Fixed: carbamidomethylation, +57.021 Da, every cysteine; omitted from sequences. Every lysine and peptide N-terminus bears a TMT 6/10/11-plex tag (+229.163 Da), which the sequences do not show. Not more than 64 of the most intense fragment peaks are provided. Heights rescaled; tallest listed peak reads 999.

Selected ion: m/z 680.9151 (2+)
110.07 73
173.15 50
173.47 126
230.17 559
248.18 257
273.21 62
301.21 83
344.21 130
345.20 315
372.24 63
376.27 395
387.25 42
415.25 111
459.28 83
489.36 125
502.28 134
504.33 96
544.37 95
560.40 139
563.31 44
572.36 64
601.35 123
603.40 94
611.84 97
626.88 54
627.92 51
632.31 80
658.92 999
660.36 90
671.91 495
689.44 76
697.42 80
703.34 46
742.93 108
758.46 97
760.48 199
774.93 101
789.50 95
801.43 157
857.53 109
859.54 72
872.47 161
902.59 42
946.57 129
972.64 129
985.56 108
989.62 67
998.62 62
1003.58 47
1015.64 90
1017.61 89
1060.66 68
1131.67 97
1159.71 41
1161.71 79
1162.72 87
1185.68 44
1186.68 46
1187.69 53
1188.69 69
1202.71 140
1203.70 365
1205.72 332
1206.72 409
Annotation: 376.27 y1 +K | 489.36 y2 +L | 560.40 y3 +A | 689.44 y4 +E | 760.48 y5 +A | 859.54 y6 +V | 946.57 y7 +S | 1017.61 y8 +A | 344.21 b1 +N | 415.25 b2 +A | 502.28 b3 +S | 601.35 b4 +V | 801.43 b6 +AE | 872.47 b7 +A | 387.25 a2 | 671.91 precursor-H2O^2+ | 230.17 cleaved tag
Matches:
1) NASVAEALK	very strong
PTMs: only the fixed ones
Calculated monoisotopic mass: 1359.8128 Da
Bonds covered: 8 of 8
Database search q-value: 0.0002
From protein: Cytochrome b mRNA-processing protein 4 (CTHT_0014400, G0S1Q1)
Protein's organism: Chaetomium thermophilum
Neutral mass: 1359.816 Da
Order taken from the database: none

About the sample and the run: Sample from Thermochaetoides thermophila. The peptides result from digestion with trypsin. Acquired on Q Exactive Plus with HCD.